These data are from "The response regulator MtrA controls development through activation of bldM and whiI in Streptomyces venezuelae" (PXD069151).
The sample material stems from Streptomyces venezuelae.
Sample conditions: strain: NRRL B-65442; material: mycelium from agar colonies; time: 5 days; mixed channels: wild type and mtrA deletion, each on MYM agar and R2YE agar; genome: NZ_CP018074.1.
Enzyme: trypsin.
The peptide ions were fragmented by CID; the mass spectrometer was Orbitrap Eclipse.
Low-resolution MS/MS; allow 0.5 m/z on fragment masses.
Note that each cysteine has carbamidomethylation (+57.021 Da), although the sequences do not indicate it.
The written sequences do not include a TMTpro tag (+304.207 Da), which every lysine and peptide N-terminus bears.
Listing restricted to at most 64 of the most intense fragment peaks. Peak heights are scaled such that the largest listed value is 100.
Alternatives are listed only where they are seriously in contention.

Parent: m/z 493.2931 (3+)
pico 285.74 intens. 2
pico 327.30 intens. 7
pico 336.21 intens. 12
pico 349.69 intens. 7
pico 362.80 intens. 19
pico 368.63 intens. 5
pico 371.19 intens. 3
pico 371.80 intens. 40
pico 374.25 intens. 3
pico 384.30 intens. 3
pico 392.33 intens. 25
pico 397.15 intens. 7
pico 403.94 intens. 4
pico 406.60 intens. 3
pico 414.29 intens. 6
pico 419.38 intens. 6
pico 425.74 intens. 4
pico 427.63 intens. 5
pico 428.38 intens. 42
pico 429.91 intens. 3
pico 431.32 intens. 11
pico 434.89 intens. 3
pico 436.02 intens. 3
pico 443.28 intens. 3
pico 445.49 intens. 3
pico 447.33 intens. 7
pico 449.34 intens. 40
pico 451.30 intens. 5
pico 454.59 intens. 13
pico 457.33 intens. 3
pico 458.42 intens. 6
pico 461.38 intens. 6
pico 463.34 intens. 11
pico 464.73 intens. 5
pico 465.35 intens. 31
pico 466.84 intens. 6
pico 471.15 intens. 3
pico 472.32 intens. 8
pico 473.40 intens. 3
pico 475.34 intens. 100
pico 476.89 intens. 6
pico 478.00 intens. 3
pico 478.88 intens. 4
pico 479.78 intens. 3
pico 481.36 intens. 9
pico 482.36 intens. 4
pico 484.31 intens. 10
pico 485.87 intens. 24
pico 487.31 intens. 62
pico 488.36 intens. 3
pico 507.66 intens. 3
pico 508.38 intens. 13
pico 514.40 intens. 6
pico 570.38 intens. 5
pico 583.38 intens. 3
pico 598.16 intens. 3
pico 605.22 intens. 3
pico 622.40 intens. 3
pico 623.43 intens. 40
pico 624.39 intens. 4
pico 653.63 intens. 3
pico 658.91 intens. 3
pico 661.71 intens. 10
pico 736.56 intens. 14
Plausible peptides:
  GAHTALDGK (90%)
PTMs: only the fixed ones
Share of listed intensity explained: 39%
Backbone bonds with an ion: 6 of 8
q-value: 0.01
Stretches of unproven order: G1-H3
Peak identities:
- b4 2+, 336.21
- b5-H2O 2+, 362.80
- b5 2+, 371.80
- b6 2+, 428.38
- y1, 451.30
- b7 2+, 485.87
- precursor-H2O 3+, 487.31
- y2, 508.38
- b3, 570.38
- y3, 623.43
- y3 isotope, 624.39
- y4, 736.56